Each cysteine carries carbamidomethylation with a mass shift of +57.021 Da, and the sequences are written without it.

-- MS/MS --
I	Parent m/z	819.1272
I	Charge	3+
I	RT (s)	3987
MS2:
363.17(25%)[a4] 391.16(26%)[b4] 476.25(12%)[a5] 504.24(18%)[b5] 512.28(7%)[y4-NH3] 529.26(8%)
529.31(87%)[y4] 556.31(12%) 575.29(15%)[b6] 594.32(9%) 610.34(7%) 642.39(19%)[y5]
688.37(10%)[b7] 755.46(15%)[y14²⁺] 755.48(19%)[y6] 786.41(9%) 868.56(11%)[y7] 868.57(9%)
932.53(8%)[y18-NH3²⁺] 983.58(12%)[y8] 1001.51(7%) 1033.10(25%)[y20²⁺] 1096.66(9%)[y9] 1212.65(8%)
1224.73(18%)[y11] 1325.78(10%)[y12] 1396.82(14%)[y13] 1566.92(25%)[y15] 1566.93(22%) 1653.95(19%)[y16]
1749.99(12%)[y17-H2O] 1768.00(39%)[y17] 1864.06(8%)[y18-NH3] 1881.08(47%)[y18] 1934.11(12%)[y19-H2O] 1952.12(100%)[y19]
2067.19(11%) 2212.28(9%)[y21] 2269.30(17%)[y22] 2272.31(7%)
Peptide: DAGFIALNSGLATGALDILIPERK
Reliability: high, 99%
Mods: none
Calculated monoisotopic mass: 2454.3482 Da
Precursor error: +4.7 ppm
Intensity explained: 86%
Backbone bonds with an ion: 18 of 23
Protein match: ATP-dependent 6-phosphofructokinase (pfkA, A0A3M7L7P1)
Residues: 178-201
Taxon: Chryseobacterium nematophagum
Stretches of unproven order: D1-A2, G14-A15, P21-K24

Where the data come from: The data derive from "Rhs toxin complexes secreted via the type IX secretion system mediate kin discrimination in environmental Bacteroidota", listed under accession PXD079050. Source organism: Chryseobacterium nematophagum. Sample conditions: material: culture supernatant (secreted proteins); time: overnight culture; extract: TCA precipitation. Proteins were cut into peptides with trypsin. The peptides were measured on timsTOF HT.